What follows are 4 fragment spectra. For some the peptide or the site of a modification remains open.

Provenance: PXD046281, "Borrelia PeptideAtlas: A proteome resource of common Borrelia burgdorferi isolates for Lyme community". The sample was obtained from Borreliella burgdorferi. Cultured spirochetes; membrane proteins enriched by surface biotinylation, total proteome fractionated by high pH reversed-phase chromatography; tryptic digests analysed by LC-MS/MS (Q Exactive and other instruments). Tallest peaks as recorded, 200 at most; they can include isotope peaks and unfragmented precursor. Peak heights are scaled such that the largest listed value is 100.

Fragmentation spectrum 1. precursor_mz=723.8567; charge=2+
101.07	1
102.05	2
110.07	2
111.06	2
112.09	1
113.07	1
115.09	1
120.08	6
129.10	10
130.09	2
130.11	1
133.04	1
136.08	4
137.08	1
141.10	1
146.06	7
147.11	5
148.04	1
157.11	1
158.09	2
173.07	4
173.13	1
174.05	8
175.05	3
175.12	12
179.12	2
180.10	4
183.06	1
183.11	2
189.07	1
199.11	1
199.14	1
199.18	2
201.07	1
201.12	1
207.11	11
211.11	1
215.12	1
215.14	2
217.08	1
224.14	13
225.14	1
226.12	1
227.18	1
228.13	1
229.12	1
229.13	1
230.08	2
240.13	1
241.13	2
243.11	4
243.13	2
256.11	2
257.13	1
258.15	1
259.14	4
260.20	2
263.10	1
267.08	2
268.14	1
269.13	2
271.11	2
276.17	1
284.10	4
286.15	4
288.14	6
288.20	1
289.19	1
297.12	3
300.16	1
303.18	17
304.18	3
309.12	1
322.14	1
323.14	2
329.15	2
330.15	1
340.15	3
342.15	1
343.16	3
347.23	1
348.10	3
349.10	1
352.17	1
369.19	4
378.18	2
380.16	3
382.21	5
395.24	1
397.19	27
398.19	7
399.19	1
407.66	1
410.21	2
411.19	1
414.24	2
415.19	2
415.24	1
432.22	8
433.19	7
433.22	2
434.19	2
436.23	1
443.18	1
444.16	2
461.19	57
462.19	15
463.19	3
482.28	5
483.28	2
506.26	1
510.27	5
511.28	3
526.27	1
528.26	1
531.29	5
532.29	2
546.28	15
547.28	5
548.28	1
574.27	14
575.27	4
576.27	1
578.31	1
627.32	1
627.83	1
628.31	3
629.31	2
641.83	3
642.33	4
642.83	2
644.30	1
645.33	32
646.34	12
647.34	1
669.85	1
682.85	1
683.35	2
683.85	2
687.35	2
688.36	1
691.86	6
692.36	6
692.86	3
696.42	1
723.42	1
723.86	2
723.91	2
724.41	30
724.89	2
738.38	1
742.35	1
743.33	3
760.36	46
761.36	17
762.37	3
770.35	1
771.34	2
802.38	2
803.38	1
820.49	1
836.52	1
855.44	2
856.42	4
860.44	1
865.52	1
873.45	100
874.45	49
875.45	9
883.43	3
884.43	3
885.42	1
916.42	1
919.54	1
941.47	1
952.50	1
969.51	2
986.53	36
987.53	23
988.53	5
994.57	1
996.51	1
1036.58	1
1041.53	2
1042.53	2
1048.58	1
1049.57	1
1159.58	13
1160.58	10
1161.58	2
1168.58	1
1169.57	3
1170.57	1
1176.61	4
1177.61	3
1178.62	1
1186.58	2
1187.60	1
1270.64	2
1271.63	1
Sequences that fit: no peptide assigned

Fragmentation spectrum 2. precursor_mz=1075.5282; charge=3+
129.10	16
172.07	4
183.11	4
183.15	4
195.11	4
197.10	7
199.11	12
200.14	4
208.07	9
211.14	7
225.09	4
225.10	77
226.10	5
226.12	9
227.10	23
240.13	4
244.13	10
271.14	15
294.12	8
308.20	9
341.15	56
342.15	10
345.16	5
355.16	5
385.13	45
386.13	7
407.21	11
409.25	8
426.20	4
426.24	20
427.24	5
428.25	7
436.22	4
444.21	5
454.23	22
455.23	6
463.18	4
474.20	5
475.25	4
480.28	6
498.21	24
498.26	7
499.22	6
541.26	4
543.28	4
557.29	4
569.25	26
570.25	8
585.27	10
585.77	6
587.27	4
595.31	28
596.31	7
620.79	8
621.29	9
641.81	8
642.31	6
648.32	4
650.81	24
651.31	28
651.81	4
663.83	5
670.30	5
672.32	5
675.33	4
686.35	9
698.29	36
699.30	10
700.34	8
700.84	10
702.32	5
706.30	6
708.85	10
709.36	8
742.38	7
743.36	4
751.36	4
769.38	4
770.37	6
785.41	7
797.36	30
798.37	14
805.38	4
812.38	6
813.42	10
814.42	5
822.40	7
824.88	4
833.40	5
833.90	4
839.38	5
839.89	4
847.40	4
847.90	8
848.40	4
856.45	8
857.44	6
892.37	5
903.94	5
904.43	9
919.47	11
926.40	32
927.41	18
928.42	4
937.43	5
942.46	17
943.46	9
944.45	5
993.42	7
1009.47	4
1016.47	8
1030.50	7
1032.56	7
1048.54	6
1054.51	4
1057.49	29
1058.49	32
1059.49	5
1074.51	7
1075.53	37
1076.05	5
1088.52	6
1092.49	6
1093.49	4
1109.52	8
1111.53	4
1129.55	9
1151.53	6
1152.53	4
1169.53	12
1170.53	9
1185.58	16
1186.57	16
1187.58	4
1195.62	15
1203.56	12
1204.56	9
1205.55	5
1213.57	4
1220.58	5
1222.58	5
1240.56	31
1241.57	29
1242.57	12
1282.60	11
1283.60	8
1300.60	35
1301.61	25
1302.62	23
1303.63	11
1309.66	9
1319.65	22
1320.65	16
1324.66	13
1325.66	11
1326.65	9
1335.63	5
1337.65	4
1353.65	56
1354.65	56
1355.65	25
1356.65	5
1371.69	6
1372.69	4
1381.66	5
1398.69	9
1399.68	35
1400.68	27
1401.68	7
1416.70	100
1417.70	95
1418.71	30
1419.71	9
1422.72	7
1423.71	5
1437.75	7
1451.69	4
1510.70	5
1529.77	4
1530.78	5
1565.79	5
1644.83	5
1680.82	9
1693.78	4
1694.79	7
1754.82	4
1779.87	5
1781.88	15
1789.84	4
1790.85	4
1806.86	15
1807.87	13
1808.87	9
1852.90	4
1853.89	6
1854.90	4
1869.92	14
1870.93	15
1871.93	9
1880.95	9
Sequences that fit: no confident match

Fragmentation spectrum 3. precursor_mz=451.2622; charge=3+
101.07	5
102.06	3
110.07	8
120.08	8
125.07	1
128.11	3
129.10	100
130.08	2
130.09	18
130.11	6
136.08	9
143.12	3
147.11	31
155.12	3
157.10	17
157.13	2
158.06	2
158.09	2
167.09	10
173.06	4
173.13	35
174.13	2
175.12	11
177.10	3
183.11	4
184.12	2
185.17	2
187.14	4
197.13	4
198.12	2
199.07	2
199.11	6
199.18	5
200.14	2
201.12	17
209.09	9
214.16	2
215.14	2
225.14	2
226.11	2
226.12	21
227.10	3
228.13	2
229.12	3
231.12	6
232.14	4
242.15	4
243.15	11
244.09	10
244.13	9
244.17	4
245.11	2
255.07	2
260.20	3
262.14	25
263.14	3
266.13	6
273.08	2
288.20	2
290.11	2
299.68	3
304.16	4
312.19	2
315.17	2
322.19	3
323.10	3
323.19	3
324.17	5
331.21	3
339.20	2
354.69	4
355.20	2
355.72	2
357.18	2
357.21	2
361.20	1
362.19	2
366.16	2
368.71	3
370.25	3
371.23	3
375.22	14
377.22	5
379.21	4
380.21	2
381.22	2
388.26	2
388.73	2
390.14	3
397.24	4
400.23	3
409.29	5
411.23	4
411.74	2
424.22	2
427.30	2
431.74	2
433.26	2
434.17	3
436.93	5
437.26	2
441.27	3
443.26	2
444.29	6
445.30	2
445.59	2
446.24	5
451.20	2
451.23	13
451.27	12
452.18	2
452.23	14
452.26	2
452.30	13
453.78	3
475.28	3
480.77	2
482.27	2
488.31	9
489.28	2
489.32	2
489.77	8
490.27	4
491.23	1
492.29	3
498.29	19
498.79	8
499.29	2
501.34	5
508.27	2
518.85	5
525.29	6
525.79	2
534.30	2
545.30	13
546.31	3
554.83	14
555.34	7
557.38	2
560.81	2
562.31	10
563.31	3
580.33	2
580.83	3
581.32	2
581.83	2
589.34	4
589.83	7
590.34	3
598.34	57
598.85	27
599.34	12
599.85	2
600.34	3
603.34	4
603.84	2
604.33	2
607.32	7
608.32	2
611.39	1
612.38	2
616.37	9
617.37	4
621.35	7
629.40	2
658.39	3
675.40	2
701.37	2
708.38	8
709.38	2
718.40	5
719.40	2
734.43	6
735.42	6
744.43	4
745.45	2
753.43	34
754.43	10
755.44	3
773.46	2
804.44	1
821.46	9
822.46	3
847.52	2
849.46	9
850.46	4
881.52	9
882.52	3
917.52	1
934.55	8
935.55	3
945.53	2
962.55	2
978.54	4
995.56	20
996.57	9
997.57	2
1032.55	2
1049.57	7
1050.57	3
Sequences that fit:
1. [+42.0106]-LSINKHQILDK picked at isotope +1, firm, 99%
Mods: acetylation on the N-terminus; Formula: C60H103N17O18; Calculated monoisotopic mass: 1349.7667 Da; Residues the ladder does not order: L1-S2
Interpreted peaks: immonium Q 101.07; immonium H 110.07; a1 128.11; y1-H2O 129.10; y1-NH3 130.09; y1-H2O 13C 130.11; y1 147.11; a2 215.14; y2-H2O 244.13; y2-NH3 245.11; y2 262.14; y2 13C 263.14; b5++ 299.68; int. SIN 315.17; y3-H2O 357.21; y3 375.22; y6++ 377.22; int. HQI 379.21; int. NKH 380.21; y7++ 441.27; int. SINK 443.26; y4 488.31; y8-H2O++ 489.28; y4 13C 489.32; y8-NH3++ 489.77; y8-NH3++ 13C 490.27; int. HQIL 492.29; y8++ 498.29; y8++ 13C 498.79; y8++ 13C2 499.29; int. NKHQ 508.27; y9++ 554.83; y9++ 13C 555.34; y10-H2O++ 589.34; y10-NH3++ 589.83; y10-NH3++ 13C 590.34; y5 616.37; y5 13C 617.37; b6-NH3 718.40; b6-NH3 13C 719.40; b6 735.42; y6 753.43; y6 13C 754.43; y6 13C2 755.44; y7 881.52; y7 13C 882.52; y8-NH3 978.54; y8 995.56; y8 13C 996.57; y8 13C2 997.57

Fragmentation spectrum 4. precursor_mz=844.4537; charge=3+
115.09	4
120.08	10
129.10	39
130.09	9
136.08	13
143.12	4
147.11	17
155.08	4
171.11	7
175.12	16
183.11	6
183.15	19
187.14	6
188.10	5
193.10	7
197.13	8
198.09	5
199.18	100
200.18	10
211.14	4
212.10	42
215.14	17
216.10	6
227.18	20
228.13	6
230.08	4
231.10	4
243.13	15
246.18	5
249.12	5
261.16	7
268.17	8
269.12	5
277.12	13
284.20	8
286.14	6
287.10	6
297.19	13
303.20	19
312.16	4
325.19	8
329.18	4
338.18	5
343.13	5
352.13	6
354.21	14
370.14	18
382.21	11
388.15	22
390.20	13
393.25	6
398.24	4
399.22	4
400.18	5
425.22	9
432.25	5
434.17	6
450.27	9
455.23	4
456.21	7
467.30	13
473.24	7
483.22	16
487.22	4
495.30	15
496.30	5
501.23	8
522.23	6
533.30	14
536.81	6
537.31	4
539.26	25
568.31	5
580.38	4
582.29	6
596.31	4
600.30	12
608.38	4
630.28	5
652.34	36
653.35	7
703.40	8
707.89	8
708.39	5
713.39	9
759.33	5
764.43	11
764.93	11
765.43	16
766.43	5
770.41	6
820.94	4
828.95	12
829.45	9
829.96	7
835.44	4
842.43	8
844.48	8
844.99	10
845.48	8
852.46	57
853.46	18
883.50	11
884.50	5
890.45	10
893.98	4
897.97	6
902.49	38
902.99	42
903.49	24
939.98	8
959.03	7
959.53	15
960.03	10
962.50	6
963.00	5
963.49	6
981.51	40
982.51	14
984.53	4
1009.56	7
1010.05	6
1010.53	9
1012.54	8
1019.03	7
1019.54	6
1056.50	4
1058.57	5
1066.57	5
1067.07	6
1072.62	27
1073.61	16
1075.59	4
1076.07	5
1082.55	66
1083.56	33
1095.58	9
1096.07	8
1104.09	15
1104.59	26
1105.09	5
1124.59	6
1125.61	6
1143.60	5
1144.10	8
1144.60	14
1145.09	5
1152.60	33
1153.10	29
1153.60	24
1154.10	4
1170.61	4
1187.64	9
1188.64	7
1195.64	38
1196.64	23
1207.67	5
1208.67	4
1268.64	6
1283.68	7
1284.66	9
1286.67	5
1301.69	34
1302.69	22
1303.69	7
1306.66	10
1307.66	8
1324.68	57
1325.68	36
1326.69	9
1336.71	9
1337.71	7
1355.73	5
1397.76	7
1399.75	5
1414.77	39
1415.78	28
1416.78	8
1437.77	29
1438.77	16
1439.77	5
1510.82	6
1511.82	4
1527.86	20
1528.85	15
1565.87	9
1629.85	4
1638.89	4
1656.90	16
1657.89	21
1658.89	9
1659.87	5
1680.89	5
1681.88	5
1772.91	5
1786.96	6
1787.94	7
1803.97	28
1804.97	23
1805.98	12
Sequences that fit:
1. LIGDNTIFEIINDNRVGITEGVK picked at isotope +1, fair, 80%
2. LIGDN[+0.9840]TIFEIINDNRVGITEGVK, speculative, 10%
The extra dalton could be deamidation or an isotope peak.
Interpreted peaks, taking the likeliest candidate: immonium F 120.08; y1-H2O 129.10; y1-NH3 130.09; y1 147.11; a2 199.18; a2 13C 200.18; b2 227.18; y2 246.18; b3 284.20; int. IGD 286.14; int. GDN 287.10; y3 303.20; int. NTI 329.18; int. GDNT 388.15; int. IFE 390.20; b4 399.22; int. IGDN 400.18; y4 432.25; y5 533.30; y10++ 536.81; y10++ 13C 537.31; b6-H2O 596.31; y7 703.40; y13++ 707.89; y13++ 13C 708.39; y14++ 764.43; y14++ 13C 764.93; y14++ 13C2 765.43; y15++ 828.95; y15++ 13C 829.45; y15++ 13C2 829.96; y16-NH3++ 893.98; y16++ 902.49; y16++ 13C 902.99; y16++ 13C2 903.49; y17++ 959.03; y17++ 13C 959.53; y17++ 13C2 960.03; y18++ 1009.56; y18++ 13C 1010.05; y19++ 1066.57; y19++ 13C 1067.07; y10 1072.62; y10 13C 1073.61; y21-H2O++ 1143.60; y21-NH3++ 1144.10; y21-NH3++ 13C 1144.60; y21-NH3++ 13C2 1145.09; y21++ 1152.60; y21++ 13C 1153.10; y21++ 13C2 1153.60; y21++ 13C3 1154.10; y11-NH3 1170.61; y11 1187.64; y11 13C 1188.64; y12-H2O 1283.68; y12-NH3 1284.66; y12 1301.69; y12 13C 1302.69; y12 13C2 1303.69; y13-NH3 1397.76; y13 1414.77; y13 13C 1415.78; y13 13C2 1416.78; y14-NH3 1510.82; y14-NH3 13C 1511.82; y14 1527.86; y14 13C 1528.85; y15-H2O 1638.89; y15 1656.90; y15 13C 1657.89; y15 13C2 1658.89; y15 13C3 1659.87; y16 1803.97; y16 13C 1804.97; y16 13C2 1805.98